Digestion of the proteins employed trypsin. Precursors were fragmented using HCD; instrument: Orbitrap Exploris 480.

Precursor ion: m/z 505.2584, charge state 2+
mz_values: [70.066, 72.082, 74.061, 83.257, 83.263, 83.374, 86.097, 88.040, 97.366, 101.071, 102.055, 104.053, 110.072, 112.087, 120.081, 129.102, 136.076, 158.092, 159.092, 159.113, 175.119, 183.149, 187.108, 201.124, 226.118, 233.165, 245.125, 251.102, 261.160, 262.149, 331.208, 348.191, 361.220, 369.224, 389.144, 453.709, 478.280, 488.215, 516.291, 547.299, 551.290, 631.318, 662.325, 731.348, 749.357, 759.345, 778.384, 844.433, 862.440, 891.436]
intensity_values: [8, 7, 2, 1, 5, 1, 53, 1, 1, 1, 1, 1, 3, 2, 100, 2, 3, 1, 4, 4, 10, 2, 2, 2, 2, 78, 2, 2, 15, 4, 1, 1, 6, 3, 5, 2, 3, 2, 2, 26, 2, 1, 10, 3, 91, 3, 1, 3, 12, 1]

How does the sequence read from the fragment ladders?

From precursor m/z 505.2584 and charge 2+, the neutral mass comes to 1008.502 Da.

y-ion series, C-terminus onward, starting at 19.018 (water plus a proton):
y1 175.119: +156.101 = R
y2 262.149: +87.030 = S
y3 361.220: +99.071 = V
y4 547.299: +186.079 = W
y5 662.325: +115.026 = D
y6 749.357: +87.032 = S
y7 862.440: +113.083 = L/I
The last y ion falls 147.07 short of MH+, which corresponds to F

b ladder from the N-terminus, baseline proton = 1.007:
b2 261.160: +260.153 = a gap, perhaps F + L/I
b3 348.191: +87.031 = S

Spectrum assigned to FLSDWVSR (calc. 1008.503 Da). Note that the steps do not separate L from I.

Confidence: 0.99
Peak labels:
120.081	immonium F
749.357	y6
233.165	a2
86.097	immonium L/I
547.299	y4
261.160	b2
862.440	y7
662.325	y5
175.119	y1
72.082	immonium V
361.220	y3
389.144	int SDW
159.113	int VS-CO
159.092	immonium W
262.149	y2
731.348	y6-H2O
844.433	y7-H2O
245.125	y2-NH3
201.124	int LS
488.215	int SDWV
187.108	int VS
112.087	immonium R-NH3
88.040	immonium D
348.191	b3
158.092	y1-NH3